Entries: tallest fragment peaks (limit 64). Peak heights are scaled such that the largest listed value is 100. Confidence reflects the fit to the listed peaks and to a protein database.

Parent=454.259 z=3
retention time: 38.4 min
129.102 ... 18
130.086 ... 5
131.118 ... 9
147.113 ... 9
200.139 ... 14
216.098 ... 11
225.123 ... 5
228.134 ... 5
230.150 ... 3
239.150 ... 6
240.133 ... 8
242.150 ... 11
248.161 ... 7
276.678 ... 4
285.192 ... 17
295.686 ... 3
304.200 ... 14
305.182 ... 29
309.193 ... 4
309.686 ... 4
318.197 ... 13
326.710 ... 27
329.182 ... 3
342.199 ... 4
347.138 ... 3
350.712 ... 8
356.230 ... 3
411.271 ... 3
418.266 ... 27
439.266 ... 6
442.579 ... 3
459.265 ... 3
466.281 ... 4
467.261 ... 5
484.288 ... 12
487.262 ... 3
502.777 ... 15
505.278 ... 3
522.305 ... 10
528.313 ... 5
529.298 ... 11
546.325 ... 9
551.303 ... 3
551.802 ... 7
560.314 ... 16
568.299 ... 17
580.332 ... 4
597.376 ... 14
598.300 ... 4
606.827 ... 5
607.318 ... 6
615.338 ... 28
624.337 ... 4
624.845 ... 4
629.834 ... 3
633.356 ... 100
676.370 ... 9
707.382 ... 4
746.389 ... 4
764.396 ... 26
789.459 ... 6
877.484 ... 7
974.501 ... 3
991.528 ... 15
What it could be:
* QIKNLMSQLGTK - very strong
Modifications: none
Molecular formula: C58H105N17O18S
Theoretical neutral mass: 1359.7544 Da
Source protein: Syntaxin-12 (STX12, Q86Y82)
Position in protein: 42-53
Species: Homo sapiens
Explained peaks:
129.102  y(1)-H2O
130.086  y(1)-NH3
147.113  y(1)
200.139  int NL-CO
216.098  int SQ
225.123  b(2)-NH3
228.134  int NL
230.150  y(2)-H2O
242.150  b(2)
248.161  y(2)
305.182  y(3)
329.182  int SQL
347.138  int MSQ
356.230  int IKN
418.266  y(4)
466.281  b(4)-H2O
467.261  b(4)-NH3
484.288  b(4)
487.262  y(9)-H2O²⁺
528.313  y(5)-H2O
529.298  y(5)-NH3
546.325  y(5)
551.303  y(10)-H2O²⁺
551.802  y(10)-NH3²⁺
560.314  y(10)²⁺
597.376  b(5)
633.356  y(6)
746.389  y(7)-H2O
764.396  y(7)
877.484  y(8)
974.501  y(9)-NH3
991.528  y(9)

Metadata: Biological source: Homo sapiens. Precursors were fragmented using HCD.